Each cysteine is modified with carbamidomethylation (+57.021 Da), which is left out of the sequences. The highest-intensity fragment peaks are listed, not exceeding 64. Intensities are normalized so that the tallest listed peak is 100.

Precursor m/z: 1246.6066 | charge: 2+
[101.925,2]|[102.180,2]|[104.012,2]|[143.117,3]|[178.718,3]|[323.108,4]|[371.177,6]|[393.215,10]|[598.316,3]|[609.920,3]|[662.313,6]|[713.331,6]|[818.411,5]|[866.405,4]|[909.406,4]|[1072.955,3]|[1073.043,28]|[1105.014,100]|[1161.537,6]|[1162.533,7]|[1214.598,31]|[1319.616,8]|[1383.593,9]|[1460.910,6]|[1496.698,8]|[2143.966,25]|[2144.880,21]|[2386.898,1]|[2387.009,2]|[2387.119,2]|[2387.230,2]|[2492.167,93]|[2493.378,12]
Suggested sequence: GLIPLCENVIGCNSFRPGDM(ox)VK (probable)
Modifications: oxidation on M20
Theoretical neutral mass: 2491.2022 Da
Precursor error: -1.4 ppm
Protein match: Cytosol aminopeptidase (S-Lap2, Q9VSM7)
Protein's organism: Drosophila melanogaster
Order not fixed by the main ion series: G1-L2, P4-V9, G11-F15, P17-D19, M20-K22
Peak labels:
393.215	y3 +M(ox)VK
662.313	y6 +PGD
818.411	y7 +R
1383.593	y12
1496.698	y13 +I
1105.014	y19(2+)
1161.537	y20(2+) +I
598.316	y6-CH4SO
143.117	a2
1214.598	p-CH4SO(2+)

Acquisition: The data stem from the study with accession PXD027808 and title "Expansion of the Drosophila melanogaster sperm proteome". The sample is from Drosophila melanogaster. Sample details: strain: w1118; material: sperm from seminal vesicles; time: 7 days old; medium: cornmeal medium. Digestion of the proteins employed trypsin. MS instrument: Q Exactive.